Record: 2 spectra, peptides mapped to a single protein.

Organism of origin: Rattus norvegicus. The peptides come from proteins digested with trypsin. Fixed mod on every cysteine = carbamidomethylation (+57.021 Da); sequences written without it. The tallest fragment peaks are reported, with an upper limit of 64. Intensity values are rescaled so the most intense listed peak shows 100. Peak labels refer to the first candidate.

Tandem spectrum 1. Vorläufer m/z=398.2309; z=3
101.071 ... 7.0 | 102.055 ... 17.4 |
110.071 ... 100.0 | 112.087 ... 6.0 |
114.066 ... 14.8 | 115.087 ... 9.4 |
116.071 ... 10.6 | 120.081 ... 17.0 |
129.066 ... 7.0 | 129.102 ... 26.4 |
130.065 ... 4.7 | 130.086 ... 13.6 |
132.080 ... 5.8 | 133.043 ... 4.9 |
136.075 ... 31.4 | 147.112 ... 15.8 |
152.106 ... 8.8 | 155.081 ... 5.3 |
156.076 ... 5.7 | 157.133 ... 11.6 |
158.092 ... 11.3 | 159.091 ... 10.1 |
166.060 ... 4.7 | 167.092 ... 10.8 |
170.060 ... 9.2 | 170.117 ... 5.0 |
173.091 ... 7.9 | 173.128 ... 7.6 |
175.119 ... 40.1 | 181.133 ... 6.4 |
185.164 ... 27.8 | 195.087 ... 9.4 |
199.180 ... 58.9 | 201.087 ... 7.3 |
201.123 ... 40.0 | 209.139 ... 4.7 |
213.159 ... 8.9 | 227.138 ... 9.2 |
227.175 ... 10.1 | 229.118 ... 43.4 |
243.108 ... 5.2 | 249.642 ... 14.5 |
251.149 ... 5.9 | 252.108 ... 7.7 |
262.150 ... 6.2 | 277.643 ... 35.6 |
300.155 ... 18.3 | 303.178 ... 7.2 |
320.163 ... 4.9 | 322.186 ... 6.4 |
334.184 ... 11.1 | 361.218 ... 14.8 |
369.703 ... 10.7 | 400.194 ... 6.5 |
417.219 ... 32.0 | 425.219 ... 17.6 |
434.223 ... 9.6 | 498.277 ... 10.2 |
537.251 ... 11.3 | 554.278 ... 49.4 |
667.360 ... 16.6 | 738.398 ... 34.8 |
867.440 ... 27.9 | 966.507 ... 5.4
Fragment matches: y1 (175.12) | y2 (303.18) | y3 (417.22) | y4 (554.28) | y4++ (277.64) | y5 (667.36) | y5++ (334.18) | y6 (738.40) | y6++ (369.70) | y7 (867.44) | y7++ (434.22) | y8 (966.51) | b2 (227.18) | y1-NH3 (158.09) | y3-NH3 (400.19) | y4-NH3 (537.25) | y7-H2O++ (425.22) | a2 (199.18) | int(EA-CO) (173.09) | int(IV-CO) (185.16) | int(EA) (201.09) | int(VE-CO) (201.12) | int(IV) (213.16) | int(VE) (229.12) | int(NQ) (243.11) | int(LH) (251.15) | int(HN) (252.11) | int(VEA) (300.16) | int(ALH) (322.19) | imm Q (101.07) | imm E (102.06) | imm H (110.07) | imm R-NH3 (112.09)
Likeliest peptide: IIVEALHNQR
Chance of being right: 0.99

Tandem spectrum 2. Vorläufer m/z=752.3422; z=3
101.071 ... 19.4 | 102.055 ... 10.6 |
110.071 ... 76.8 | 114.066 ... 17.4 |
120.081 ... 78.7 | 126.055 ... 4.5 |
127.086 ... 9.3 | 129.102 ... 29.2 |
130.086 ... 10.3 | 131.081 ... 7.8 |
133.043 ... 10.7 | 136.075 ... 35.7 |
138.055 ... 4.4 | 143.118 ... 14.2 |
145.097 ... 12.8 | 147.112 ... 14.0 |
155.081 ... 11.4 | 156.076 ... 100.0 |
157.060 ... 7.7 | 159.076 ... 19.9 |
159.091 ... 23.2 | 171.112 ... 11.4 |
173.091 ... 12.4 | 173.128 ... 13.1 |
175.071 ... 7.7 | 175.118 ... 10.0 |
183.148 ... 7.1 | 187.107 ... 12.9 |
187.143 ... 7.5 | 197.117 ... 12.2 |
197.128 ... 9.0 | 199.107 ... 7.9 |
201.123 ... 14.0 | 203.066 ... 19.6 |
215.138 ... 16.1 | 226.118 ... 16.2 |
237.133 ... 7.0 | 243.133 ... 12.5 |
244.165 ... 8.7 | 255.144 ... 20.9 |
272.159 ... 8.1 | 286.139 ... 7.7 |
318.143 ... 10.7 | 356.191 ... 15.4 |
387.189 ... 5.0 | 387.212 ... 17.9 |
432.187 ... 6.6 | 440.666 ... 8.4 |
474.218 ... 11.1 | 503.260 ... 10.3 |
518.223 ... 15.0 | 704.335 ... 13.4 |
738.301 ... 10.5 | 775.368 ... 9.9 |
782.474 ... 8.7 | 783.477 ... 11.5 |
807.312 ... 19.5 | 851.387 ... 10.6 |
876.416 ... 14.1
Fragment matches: y1 (156.08) | y2 (255.14) | y3 (356.19) | y4 (503.26) | y6 (704.34) | y7 (775.37) | b2 (159.08) | b3 (272.16) | b4 (387.19) | b5 (474.22) | b9 (876.42) | y2-H2O (237.13) | y4-H2O++ (243.13) | a2 (131.08) | a3 (244.17) | int(GL-CO) (143.12) | int(TA-CO) (145.10) | int(TA-H2O) (155.08) | int(SS-H2O) (157.06) | int(GL) (171.11) | int(TA) (173.09) | int(VT-CO) (173.13) | int(SS) (175.07) | int(PT) (199.11) | int(VT) (201.12) | int(DS) (203.07) | int(GLD) (286.14) | int(PTGFD) (518.22) | imm H (110.07) | imm F (120.08)
Likeliest peptide: TGLDSPTGFDSSDVTANSFTVH
Chance of being right: 0.99

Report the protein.
Fibronectin (Fn1, P04937).